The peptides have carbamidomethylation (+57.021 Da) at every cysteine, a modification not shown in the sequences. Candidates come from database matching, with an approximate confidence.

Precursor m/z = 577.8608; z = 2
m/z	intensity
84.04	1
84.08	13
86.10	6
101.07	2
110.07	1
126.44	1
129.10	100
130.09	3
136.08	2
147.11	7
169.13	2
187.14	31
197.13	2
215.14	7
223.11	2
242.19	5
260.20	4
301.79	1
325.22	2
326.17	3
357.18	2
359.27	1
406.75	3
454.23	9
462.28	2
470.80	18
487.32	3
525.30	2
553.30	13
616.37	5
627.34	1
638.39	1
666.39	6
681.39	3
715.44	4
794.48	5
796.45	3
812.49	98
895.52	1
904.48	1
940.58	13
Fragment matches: 129.10: y1-H2O, 812.49: y7, 187.14: a2, 470.80: y8++, 553.30: internal-PVEQV, 84.08: imm(K-NH3), 940.58: y8, 454.23: internal-PVEQ, 215.14: b2, 147.11: y1, 86.10: imm(L/I), 666.39: internal-PVEQVL, 794.48: y7-H2O, 242.19: y2-H2O, 616.37: y5, 715.44: y6, 260.20: y2, 406.75: y7++, 487.32: y4, 326.17: internal-PVE, 130.09: y1-NH3, 796.45: b7, 462.28: y8-NH3++, 357.18: internal-VEQ, 101.07: imm(Q), 197.13: b2-H2O, 325.22: b3-H2O, 895.52: b8, 84.04: imm(E-H2O), 359.27: y3
Sequence: TLKPVEQVLK
Chance of being right: 0.99
Other contenders: n/a
Precursor error: -0.0 ppm
Matched intensity: 95%
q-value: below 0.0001
From protein: Endoplasmic reticulum chaperone BiP (SMACR_06157, A0A8S8ZYZ2)
Protein positions: 348-357
Protein's organism: Sordaria macrospora

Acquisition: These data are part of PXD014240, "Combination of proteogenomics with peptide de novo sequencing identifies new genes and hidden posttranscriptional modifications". The sample derives from Sordaria macrospora. Cleavage enzyme: trypsin.